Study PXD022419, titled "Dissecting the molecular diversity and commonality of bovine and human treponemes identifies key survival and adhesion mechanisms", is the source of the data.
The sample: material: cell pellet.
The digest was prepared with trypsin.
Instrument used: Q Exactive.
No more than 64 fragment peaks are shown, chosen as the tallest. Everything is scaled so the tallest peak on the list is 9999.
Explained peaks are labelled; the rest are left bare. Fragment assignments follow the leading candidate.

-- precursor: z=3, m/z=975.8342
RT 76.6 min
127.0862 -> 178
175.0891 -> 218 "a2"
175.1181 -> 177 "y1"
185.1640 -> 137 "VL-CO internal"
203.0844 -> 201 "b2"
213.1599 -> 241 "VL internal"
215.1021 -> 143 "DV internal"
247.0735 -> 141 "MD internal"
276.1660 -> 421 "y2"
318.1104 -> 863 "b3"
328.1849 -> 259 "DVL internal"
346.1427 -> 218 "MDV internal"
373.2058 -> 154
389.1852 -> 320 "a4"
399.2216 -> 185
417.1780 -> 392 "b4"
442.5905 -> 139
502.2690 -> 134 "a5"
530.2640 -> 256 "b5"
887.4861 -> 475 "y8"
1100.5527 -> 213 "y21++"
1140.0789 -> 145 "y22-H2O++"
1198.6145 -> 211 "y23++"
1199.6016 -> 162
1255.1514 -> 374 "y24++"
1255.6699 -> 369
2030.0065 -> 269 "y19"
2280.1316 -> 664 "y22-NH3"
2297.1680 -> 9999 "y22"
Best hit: AMDVLVPGLGEIIGGSEREDNLAALETR (high)
Modified residues: none
Molecular formula: C124H209N35O44S
Share of listed intensity explained: 93%
Bond coverage: 10 of 27
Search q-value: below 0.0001
Source protein: Asparagine--tRNA ligase (asnS, A0AA87TEW4)
Precursor neutral mass: 2924.481 Da